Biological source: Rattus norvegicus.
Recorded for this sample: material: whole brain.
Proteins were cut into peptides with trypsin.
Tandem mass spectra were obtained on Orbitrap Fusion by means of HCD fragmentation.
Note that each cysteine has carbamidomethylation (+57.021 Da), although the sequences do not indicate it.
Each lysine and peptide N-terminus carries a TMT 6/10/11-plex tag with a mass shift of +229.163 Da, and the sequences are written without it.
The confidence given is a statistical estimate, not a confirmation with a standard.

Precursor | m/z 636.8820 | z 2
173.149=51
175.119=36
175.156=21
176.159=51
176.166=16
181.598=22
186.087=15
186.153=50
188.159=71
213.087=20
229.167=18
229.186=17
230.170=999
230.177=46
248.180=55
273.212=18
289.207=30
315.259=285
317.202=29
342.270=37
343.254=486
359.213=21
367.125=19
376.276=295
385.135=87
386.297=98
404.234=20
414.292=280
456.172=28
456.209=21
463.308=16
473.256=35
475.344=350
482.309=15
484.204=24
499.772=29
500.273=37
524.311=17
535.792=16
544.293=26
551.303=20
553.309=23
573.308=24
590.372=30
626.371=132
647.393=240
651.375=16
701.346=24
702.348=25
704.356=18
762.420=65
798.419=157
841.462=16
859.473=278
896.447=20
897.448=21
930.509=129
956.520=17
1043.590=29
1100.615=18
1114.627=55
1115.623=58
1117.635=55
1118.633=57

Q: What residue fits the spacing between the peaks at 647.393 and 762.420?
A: With a residue mass of 115.027, aspartate (D) matches the gap of 115.027.

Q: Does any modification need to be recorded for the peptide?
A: No.

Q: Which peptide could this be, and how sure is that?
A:
* LAPDGDVK (99%)

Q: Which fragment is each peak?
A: 376.276: y1, 475.344: y2, 590.372: y3, 647.393: y4, 762.420: y5, 859.473: y6, 930.509: y7, 343.254: b1, 414.292: b2, 626.371: b4, 798.419: b6, 841.462: y6-H2O, 315.259: a1, 386.297: a2, 213.087: int(PD), 385.135: int(PDGD), 484.204: int(PDGDV), 230.170: intact tag

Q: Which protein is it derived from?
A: SH3 and PX domain-containing protein 2B (Sh3pxd2b, M0RCP2), residues 357 to 364.

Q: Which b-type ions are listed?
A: b1, b2, b4 and b6.

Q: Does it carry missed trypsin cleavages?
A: No missed cleavages.